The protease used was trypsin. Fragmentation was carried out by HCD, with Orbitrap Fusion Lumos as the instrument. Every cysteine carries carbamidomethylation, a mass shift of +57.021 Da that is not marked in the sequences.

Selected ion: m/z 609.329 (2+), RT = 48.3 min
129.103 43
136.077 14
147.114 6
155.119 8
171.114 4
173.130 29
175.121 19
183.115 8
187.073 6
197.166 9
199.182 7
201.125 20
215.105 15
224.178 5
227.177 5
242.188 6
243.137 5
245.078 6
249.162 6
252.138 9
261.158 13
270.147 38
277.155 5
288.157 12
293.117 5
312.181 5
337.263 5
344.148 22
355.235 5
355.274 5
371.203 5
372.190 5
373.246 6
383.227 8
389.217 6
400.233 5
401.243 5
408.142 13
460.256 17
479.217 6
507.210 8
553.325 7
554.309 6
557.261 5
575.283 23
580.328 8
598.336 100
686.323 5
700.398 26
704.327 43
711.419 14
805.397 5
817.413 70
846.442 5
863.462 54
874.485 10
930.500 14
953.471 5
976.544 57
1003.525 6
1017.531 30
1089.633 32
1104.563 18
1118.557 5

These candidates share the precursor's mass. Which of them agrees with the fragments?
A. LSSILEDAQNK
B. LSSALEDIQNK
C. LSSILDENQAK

A

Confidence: 0.99
Assigned peaks:
129.10,y1-H2O
147.11,y1
173.13,a2
183.12,b2-H2O
187.07,internal DA
199.18,internal IL-CO
201.13,b2
227.18,internal IL
243.14,internal LE
245.08,internal ED
261.16,y2
270.15,b3-H2O
288.16,b3
372.19,y3-NH3
373.25,a4
389.22,y3
401.24,b4
460.26,y4
575.28,y5
686.32,y6-H2O
704.33,y6
817.41,y7
930.50,y8
1017.53,y9
1104.56,y10